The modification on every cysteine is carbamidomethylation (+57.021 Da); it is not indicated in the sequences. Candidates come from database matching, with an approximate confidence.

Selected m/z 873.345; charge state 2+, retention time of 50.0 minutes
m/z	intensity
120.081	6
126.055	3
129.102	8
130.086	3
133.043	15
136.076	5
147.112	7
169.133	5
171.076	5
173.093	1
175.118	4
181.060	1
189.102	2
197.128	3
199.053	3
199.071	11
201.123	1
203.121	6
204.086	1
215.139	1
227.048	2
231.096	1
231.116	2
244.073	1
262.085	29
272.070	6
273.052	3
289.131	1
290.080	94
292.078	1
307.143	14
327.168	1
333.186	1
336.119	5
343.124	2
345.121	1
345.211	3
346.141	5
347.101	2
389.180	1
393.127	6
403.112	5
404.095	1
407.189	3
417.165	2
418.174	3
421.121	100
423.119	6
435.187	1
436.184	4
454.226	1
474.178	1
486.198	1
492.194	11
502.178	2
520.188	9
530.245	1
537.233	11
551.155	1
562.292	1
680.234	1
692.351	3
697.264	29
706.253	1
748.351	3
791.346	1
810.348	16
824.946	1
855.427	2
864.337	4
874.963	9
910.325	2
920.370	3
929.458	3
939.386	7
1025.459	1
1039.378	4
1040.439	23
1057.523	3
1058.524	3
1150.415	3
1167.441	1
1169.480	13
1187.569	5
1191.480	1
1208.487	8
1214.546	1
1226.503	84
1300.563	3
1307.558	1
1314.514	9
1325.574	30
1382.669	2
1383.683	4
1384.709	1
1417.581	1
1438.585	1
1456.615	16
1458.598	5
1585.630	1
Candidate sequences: {"CEMVGETEICTECK": 0.99}
Calculated monoisotopic mass: 1744.6776 Da
Backbone bonds with an ion: 12 of 13
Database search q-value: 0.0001
Protein match: VSP (GL50803_00103992, A8B5B4)
Residues: 28-41
Protein's organism: Giardia intestinalis
Precursor neutral mass: 1744.675 Da
Labelled peaks: y1 = 147.11; y2 = 307.14; y3 = 436.18; y4 = 537.23; y5 = 697.26; y6 = 810.35; y7 = 939.39; y8 = 1040.44; y9 = 1169.48; y10 = 1226.50; y11 = 1325.57; y12 = 1456.62; b2 = 290.08; b3 = 421.12; b4 = 520.19; b6 = 706.25; y1-18 = 129.10; y1-17 = 130.09; y2-18 = 289.13; y3-18 = 418.17; y5-17 = 680.23; y10-18 = 1208.49; y11-18 = 1307.56; b2-18 = 272.07; b3-18 = 403.11; b4-18 = 502.18; a1 = 133.04; a2 = 262.09; a3 = 393.13; a4 = 492.19; precursor-18^2 = 864.34; int(MV-28) = 203.12; int(ET) = 231.10; int(MV) = 231.12; int(CTEC) = 551.16

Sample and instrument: Species of origin: Giardia lamblia ATCC 50803. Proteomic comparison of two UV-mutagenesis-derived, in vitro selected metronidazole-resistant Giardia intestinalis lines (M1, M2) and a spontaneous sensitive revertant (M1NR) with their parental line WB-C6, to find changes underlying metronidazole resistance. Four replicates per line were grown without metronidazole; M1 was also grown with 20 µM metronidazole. The sample: material: trophozoite cells; medium: TYI-S-33; strain: WB-C6; genotype: parental, metronidazole sensitive. Enzyme: trypsin. Mass spectrometer Q Exactive Plus, fragmentation HCD.